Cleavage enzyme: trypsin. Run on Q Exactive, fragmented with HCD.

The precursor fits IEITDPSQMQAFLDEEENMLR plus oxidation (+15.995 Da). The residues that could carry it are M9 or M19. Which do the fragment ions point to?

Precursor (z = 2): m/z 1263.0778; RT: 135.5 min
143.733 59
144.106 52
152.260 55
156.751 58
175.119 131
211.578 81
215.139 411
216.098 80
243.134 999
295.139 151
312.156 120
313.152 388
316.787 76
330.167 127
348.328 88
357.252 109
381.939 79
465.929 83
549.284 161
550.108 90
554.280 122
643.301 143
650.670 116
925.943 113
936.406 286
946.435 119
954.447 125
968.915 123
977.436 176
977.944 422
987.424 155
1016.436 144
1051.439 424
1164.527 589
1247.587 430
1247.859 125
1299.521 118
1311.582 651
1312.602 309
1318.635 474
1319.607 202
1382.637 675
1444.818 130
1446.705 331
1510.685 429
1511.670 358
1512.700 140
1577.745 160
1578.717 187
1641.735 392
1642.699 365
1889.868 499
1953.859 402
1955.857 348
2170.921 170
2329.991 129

The observation of y9 at 1164.527, y10 at 1311.582 and y11 at 1382.637 is consistent with M19 and inconsistent with M9. site: M19 | peptide: IEITDPSQMQAFLDEEENM(ox)LR.

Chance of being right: 99%
Annotated peaks: {"y1": 175.119, "y4": 549.284, "y7": 936.406, "y8": 1051.439, "y9": 1164.527, "y10": 1311.582, "y11": 1382.637, "y12": 1510.685, "y13": 1641.735, "y16": 1953.859, "y16++": 977.436, "b2": 243.134, "y10-CH4SO": 1247.587, "y11-CH4SO": 1318.635, "y16-CH4SO": 1889.868, "y16-NH3++": 968.915, "b5-H2O": 554.280, "a2": 215.139, "int(SQ)": 216.098, "int(PSQ-H2O)": 295.139, "int(ITD-H2O)": 312.156, "int(PSQ)": 313.152, "int(ITD)": 330.167}